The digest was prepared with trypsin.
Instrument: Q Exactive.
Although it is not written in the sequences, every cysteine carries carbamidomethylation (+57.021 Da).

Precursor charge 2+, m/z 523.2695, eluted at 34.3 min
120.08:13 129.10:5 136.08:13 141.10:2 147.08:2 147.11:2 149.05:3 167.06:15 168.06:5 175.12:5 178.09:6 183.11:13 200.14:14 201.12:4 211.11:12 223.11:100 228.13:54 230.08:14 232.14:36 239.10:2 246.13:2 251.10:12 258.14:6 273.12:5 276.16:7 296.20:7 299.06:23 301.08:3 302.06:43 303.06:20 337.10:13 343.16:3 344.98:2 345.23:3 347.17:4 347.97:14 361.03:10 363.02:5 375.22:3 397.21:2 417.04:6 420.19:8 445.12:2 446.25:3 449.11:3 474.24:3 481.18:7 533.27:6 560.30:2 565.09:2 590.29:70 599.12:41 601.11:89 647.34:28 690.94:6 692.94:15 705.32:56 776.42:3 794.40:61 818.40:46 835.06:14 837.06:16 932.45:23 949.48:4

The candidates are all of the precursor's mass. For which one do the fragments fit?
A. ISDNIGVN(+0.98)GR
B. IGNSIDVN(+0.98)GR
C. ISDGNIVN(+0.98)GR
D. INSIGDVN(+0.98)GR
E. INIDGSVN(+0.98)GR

E, which is INIDGSVN(+0.98)GR.

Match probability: 99%
Ion assignments:
- y1, 175.12
- a2, 200.14
- b2-17, 211.11
- b2, 228.13
- y2, 232.14
- int NID, 343.16
- y3, 347.17
- y5, 533.27
- y6, 590.29
- y7, 705.32
- y8, 818.40
- y9, 932.45